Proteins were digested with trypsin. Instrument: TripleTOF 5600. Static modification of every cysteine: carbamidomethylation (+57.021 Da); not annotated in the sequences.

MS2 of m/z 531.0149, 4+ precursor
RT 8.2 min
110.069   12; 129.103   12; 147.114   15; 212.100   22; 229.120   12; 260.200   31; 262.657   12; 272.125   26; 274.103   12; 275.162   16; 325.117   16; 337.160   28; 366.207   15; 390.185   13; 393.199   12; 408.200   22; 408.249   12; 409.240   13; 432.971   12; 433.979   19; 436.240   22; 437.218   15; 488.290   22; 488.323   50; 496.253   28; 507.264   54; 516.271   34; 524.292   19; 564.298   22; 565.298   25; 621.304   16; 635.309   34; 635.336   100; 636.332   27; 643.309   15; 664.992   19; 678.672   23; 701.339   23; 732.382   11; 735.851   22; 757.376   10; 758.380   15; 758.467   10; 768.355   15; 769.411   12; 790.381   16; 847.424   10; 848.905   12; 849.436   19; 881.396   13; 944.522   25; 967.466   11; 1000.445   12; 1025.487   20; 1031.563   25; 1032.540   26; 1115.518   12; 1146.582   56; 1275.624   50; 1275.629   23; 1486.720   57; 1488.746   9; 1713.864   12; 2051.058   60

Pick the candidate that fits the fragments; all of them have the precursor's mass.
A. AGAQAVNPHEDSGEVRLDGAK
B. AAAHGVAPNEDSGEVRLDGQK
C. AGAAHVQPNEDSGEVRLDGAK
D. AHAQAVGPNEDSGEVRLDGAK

Best fit: C

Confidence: almost certain, 99%
Annotated peaks: 147.114 [y1] | 758.467 [y7] | 944.522 [y9] | 1031.563 [y10] | 516.271 [y10++] | 1146.582 [y11] | 1275.624 [y12] | 1486.720 [y14] | 496.253 [y14+++] | 1713.864 [y16] | 664.992 [y19+++] | 1025.487 [y20++] | 408.200 [b5] | 507.264 [b6] | 635.336 [b7] | 732.382 [b8] | 635.309 [b19+++] | 129.103 [y1-H2O] | 848.905 [y16-NH3++] | 390.185 [b5-H2O] | 229.120 [EV internal] | 274.103 [SGE internal] | 110.069 [immonium H]